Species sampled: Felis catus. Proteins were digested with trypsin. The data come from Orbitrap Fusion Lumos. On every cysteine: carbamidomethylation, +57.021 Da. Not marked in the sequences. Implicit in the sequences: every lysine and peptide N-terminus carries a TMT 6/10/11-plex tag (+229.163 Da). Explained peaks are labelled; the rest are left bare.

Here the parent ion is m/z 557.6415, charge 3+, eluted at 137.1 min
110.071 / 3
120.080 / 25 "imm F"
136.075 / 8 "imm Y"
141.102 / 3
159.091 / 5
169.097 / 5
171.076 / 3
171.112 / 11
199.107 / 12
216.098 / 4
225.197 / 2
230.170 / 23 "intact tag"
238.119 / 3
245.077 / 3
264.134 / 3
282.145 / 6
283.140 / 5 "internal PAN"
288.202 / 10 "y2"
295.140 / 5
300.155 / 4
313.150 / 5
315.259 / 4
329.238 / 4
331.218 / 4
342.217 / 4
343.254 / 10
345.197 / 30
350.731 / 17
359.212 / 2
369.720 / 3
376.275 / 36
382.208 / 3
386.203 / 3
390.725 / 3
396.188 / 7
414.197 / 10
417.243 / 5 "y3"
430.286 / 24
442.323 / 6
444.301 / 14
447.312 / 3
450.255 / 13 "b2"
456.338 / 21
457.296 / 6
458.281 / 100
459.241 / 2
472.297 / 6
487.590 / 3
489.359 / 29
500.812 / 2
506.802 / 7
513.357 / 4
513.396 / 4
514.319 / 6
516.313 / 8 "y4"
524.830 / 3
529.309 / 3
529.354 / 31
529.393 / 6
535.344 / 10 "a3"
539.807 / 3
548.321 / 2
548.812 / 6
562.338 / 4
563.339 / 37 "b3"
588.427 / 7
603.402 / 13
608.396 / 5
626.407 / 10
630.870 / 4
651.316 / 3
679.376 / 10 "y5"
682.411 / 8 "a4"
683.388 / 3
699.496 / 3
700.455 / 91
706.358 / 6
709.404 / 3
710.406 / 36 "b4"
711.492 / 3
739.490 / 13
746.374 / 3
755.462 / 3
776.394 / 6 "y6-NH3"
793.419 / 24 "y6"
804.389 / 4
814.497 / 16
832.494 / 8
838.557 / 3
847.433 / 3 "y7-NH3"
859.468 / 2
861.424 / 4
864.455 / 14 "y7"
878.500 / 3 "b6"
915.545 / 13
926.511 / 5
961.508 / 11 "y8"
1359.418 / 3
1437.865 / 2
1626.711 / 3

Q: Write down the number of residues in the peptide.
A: 12 amino acid residues.

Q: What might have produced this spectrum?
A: YGLFPANYVELR (confident)